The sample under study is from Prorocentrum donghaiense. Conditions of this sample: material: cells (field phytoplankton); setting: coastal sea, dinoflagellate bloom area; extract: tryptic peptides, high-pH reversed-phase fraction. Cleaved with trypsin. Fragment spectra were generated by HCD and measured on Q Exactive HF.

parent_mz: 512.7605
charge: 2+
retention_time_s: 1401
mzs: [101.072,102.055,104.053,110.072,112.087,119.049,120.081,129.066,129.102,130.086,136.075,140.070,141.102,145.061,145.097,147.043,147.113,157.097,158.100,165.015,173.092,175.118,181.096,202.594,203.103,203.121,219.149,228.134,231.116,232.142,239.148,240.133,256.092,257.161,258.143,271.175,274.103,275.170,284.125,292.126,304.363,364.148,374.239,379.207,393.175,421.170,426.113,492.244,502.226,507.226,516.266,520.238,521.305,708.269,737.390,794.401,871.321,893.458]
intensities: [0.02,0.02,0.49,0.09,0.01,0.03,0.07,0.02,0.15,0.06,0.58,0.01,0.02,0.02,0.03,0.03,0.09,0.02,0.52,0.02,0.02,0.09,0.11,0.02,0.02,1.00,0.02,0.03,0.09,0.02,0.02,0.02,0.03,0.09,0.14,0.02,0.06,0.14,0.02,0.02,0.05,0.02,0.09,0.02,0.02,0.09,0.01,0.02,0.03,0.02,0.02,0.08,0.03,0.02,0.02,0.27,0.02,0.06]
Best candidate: MVGSEFVQK
How sure: 99%
Molecular formula: C45H73N11O14S | Calculated monoisotopic mass: 1023.5059 Da | Precursor mass error: +0.5 ppm | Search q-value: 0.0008 | Protein: AAA+ ATPase domain-containing protein (PCOR1329_LOCUS32824, A0ABN9SV23) | Protein positions: 208-216 | Precursor neutral mass: 1023.506 Da
Assigned peaks: imm Q 101.072 | imm E 102.055 | imm M 104.053 | imm F 120.081 | y1-H2O 129.102 | y1-NH3 130.086 | int(GS) 145.061 | y1 147.113 | int(VG) 157.097 | a2 203.121 | int(VQ) 228.134 | b2 231.116 | int(GSE-H2O) 256.092 | y2-H2O 257.161 | y2-NH3 258.143 | int(GSE) 274.103 | y2 275.170 | int(SEF) 364.148 | y3 374.239 | int(GSEF) 421.170 | y4 521.305 | y7 794.401